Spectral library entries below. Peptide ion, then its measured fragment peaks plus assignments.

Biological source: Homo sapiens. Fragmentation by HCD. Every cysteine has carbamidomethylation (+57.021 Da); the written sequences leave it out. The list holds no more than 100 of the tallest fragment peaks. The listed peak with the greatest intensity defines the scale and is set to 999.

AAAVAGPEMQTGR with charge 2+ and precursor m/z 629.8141
```text
(110.0707 19),
(115.0866 28) a_2,
(120.0806 35),
(129.1020 23),
(130.0863 14),
(143.0813 168) b_2,
(143.1180 112) internal AV-CO,
(147.1132 13),
(155.0809 13) internal GP,
(169.0968 103),
(171.1127 71) internal AV,
(175.1190 57) y_1,
(183.1493 18),
(191.2048 11),
(197.1278 26),
(199.1800 12),
(211.1439 18),
(213.9906 12),
(214.1184 552) b_3,
(221.9337 15),
(226.1190 21) internal AGP,
(239.0876 18),
(240.1342 24),
(242.1485 59) internal AAV,
(249.1224 17),
(268.1644 64),
(271.1404 28),
(272.1701 21),
(273.0285 18),
(279.1335 16),
(283.0136 16),
(284.0075 28),
(285.1554 154),
(285.1917 249) a_4,
(313.1867 225) b_4,
(314.1859 25),
(315.0385 26),
(325.1860 22) internal VAGP,
(333.1873 26) y_3,
(339.2023 79),
(342.1765 64),
(342.2155 16),
(356.2296 67) a_5,
(370.2069 33),
(384.2241 71) b_5,
(409.6965 120) y_7(2+),
(413.2623 27),
(438.2050 70) y_8(2+),
(461.2469 21) y_4,
(473.7208 66) y_9(2+),
(479.9599 16),
(496.9920 64),
(523.2559 23) y_10(2+),
(523.7633 36),
(557.5132 17),
(572.2951 139),
(582.2462 25),
(592.2886 114) y_5,
(598.2379 82),
(599.2437 194),
(613.2068 140),
(637.7217 17),
(690.3586 31),
(703.3165 19) y_6-H2O,
(706.3535 18),
(766.8596 20),
(818.3799 453) y_7,
(875.4022 915) y_8,
(946.4396 999) y_9,
(949.4793 20),
(1045.5189 130),
(1046.5247 158),
(1250.3536 23)
```
Reliability: near certain

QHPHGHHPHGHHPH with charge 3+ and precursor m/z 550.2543
```text
(101.0714 39) a_1,
(110.0716 893) immonium H,
(156.0767 499) y_1,
(166.0611 124),
(176.0818 51),
(194.0776 36),
(195.0877 31) internal HG,
(204.0768 37),
(207.1241 149),
(217.1082 73),
(220.1193 429),
(221.1033 401),
(235.1189 872) y_2-H2O,
(238.1298 40) a_2,
(247.1301 34) internal HH-CO,
(248.1142 488) b_2-H2O,
(249.0982 840) b_2-NH3,
(253.1294 999) y_2,
(266.1248 243) b_2,
(275.1245 48) internal HH,
(292.1404 41) internal PHG,
(304.1524 27),
(314.1357 108),
(332.1460 111) internal HGH,
(349.1733 37),
(354.1673 78),
(360.1413 35),
(361.1673 78) y_6(2+),
(366.1595 47),
(372.1779 54) y_3-H2O,
(390.1881 73) y_3,
(393.1888 43),
(393.6815 54),
(400.6879 73),
(401.2042 27),
(407.1856 36) b_7-H2O(2+),
(409.6935 216) y_7(2+),
(429.1992 118) internal HPHG,
(441.2099 29),
(451.2055 26),
(455.2150 33),
(461.8818 70) y_12(3+),
(469.2059 70) internal HGHH,
(478.2233 37) y_8(2+),
(483.2092 37) b_4-NH3,
(538.2637 164),
(538.5771 33),
(540.2299 29) b_5-NH3,
(543.2552 28),
(544.2515 183) precursor-H2O(3+),
(544.5814 291) precursor-NH3(3+),
(548.2477 80),
(552.2606 115),
(557.2535 34) b_5,
(566.2584 515) internal PHGHH,
(575.2637 157) y_10(2+),
(584.2692 114) y_5,
(607.2851 47),
(607.7783 82),
(614.7836 52),
(621.2835 64) b_11-H2O(2+),
(621.7764 100) b_11-NH3(2+),
(623.7899 74),
(643.7930 128) y_11(2+),
(648.7860 35),
(649.2927 66),
(663.3114 28) internal PHGHHP,
(667.3043 32),
(668.3123 43),
(674.8044 34),
(675.3229 26),
(675.8140 90),
(676.3075 328) b_6-H2O,
(677.2952 111) b_6-NH3,
(681.3175 31),
(683.3140 132),
(685.3165 31),
(689.8120 103) b_12-H2O(2+),
(690.3073 172) b_12-NH3(2+),
(692.3193 733) y_12(2+),
(698.8157 36) b_12(2+),
(703.3151 32),
(721.3282 71) y_6,
(747.8372 50),
(785.3712 28),
(786.3568 62),
(800.3710 49),
(813.3650 85) b_7-H2O,
(814.3520 131) b_7-NH3,
(818.3804 330) y_7,
(831.3772 43) b_7,
(857.3898 32),
(897.3976 54),
(955.4387 48) y_8,
(994.4493 79),
(1034.4611 26),
(1103.5151 75),
(1131.5090 256),
(1149.5210 59) y_10,
(1242.5437 27) b_11-NH3
```
Reliability: near certain